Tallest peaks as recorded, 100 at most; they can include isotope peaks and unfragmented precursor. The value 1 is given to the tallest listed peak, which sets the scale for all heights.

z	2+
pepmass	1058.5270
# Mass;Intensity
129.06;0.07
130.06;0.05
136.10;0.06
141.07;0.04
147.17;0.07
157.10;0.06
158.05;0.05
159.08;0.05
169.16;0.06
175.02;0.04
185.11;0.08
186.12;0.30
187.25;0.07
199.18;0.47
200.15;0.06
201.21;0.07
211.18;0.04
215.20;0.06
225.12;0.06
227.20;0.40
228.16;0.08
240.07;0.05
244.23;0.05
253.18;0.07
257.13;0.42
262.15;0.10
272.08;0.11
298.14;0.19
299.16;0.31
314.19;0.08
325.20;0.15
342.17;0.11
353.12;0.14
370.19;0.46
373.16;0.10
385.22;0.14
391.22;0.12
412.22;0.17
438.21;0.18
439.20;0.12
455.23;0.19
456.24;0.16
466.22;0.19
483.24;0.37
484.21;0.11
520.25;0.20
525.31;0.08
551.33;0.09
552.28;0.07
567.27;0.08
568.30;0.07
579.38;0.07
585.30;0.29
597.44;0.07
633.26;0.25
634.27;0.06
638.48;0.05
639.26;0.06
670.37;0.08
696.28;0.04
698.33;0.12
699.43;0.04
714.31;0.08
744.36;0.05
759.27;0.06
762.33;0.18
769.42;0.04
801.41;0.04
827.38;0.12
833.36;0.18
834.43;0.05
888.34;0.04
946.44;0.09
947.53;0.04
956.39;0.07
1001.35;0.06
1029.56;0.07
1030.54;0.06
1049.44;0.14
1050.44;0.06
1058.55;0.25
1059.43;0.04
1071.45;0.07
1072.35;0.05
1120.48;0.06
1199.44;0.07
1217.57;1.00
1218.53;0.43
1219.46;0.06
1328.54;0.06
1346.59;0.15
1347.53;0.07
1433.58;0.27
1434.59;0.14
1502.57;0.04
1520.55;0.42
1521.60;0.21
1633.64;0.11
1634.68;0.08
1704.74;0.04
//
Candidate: IIANALSSEPACLAEIEEDK
Est. probability: 99%
Runners-up: nothing close
PTMs: none; Precursor mass error: -0.5 ppm; Intensity explained: 52%; Organism: Homo sapiens; Neutral mass: 2115.039 Da; Order taken from the database: A11-C12
Interpreted peaks: 129.06 (y1-H2O); 147.17 (y1); 199.18 (a2); 227.20 (b2); 262.15 (y2); 298.14 (b3); 373.16 (y3-H2O); 391.22 (y3); 412.22 (b4); 455.23 (a5); 466.22 (b5-NH3); 483.24 (b5); 484.21 (b5 M+1); 520.25 (y4); 579.38 (b6-NH3); 633.26 (y5); 634.27 (y5 M+1); 744.36 (y6-H2O); 762.33 (y6); 833.36 (y7); 834.43 (y7 M+1); 946.44 (y8); 947.53 (y8 M+1); 1120.48 (y10); 1199.44 (y11-H2O); 1217.57 (y11); 1218.53 (y11 M+1); 1328.54 (y12-H2O); 1346.59 (y12); 1347.53 (y12 M+1); 1433.58 (y13); 1434.59 (y13 M+1); 1502.57 (y14-H2O); 1520.55 (y14); 1521.60 (y14 M+1); 1633.64 (y15); 1634.68 (y15 M+1); 1704.74 (y16)

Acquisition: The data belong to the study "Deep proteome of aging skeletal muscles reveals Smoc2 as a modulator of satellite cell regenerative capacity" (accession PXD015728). The specimen is from Homo sapiens. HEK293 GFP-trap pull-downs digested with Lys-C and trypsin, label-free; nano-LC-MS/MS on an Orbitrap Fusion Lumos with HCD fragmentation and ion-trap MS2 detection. Protein digestion was performed with trypsin. The experiment used Orbitrap Fusion Lumos as its mass spectrometer. The fragment scans are low resolution (about ±0.5 m/z).